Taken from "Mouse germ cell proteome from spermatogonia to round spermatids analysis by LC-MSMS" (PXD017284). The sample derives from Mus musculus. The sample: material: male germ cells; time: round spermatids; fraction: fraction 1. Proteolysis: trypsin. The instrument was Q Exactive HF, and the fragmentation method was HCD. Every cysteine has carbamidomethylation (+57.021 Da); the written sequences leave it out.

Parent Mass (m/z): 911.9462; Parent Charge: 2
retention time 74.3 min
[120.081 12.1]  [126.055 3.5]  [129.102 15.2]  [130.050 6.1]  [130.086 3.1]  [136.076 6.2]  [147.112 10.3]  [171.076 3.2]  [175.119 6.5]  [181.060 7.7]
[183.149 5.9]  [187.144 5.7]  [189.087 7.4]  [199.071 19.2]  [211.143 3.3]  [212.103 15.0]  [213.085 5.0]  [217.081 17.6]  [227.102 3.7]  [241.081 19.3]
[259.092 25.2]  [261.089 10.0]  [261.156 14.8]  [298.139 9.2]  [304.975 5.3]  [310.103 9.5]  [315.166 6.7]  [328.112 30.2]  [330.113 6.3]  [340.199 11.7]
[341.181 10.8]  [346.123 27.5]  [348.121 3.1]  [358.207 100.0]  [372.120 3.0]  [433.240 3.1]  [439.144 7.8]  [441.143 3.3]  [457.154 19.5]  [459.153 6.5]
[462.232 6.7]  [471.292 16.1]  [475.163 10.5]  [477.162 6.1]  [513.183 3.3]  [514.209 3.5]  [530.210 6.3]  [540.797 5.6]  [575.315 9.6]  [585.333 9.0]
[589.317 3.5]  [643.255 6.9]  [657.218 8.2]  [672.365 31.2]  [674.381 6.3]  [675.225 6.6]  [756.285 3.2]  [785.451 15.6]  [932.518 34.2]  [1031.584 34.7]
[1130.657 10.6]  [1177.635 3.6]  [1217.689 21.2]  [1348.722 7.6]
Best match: ESEEMSVVFISNLPNK [firm]
Formula: C79H127N19O28S
Monoisotopic mass: 1821.8819 Da
Precursor mass error: -2.2 ppm
Intensity explained: 80%
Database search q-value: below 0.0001
Neutral mass: 1821.878 Da
Marked peaks: y1 at 147.112; y2 at 261.156; y3 at 358.207; y4 at 471.292; y5 at 585.333; y6 at 672.365; y7 at 785.451; y8 at 932.518; y9 at 1031.584; y10 at 1130.657; y11 at 1217.689; y12 at 1348.722; b2 at 217.081; b3 at 346.123; b4 at 475.163; y1-H2O at 129.102; y1-NH3 at 130.086; y3-H2O at 340.199; y3-NH3 at 341.181; b2-H2O at 199.071; b3-H2O at 328.112; b4-H2O at 457.154; b6-H2O at 675.225; a2 at 189.087; internal LP-CO at 183.149; internal LP at 211.143; internal PN at 212.103; internal EE-H2O at 241.081; internal EE at 259.092; internal EM at 261.089; internal ISN at 315.166; internal EMS-H2O at 330.113; internal EMS at 348.121; internal SVVF at 433.240; internal FISN at 462.232; internal SEEM at 477.162; immonium F at 120.081